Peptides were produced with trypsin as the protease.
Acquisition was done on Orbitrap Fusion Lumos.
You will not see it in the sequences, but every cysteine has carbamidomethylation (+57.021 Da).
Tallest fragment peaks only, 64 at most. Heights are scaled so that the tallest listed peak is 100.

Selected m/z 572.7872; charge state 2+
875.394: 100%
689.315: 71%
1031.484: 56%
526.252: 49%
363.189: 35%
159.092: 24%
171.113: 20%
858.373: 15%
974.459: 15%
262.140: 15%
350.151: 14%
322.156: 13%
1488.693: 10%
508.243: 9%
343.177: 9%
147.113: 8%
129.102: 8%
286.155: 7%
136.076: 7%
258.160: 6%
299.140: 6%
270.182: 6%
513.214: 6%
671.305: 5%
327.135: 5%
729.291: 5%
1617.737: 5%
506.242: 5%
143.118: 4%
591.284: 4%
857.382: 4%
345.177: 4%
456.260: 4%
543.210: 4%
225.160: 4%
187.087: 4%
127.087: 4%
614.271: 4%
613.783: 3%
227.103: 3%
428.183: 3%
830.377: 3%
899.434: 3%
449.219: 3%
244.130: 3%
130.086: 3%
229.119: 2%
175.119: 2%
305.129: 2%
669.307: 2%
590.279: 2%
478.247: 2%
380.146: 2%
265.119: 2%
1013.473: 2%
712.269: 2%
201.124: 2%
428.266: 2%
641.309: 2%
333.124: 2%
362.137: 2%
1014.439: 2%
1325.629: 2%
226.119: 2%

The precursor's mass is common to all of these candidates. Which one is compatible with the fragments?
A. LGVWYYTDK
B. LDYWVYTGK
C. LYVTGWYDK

Select A (LGVWYYTDK). b and y ions with a match: 11 for A, 3 for B and 3 for C.

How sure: 99%
Fragment matches:
129.102: y1-H2O
130.086: y1-NH3
136.076: immonium Y
143.118: a2
147.113: y1
159.092: immonium W
171.113: b2
244.130: y2-H2O
258.160: internal VW-CO
262.140: y2
265.119: internal YT
270.182: b3
286.155: internal VW
299.140: internal YY-CO
322.156: internal WY-CO
327.135: internal YY
343.177: internal GVW
345.177: y3-H2O
350.151: internal WY
362.137: internal YTD-H2O
363.189: y3
380.146: internal YTD
428.183: internal YYT
428.266: a4
449.219: internal VWY
456.260: b4
506.242: internal GVWY
508.243: y4-H2O
513.214: internal WYY
526.252: y4
543.210: internal YYTD
671.305: y5-H2O
689.315: y5
857.382: y6-H2O
858.373: y6-NH3
875.394: y6
974.459: y7
1013.473: y8-H2O
1031.484: y8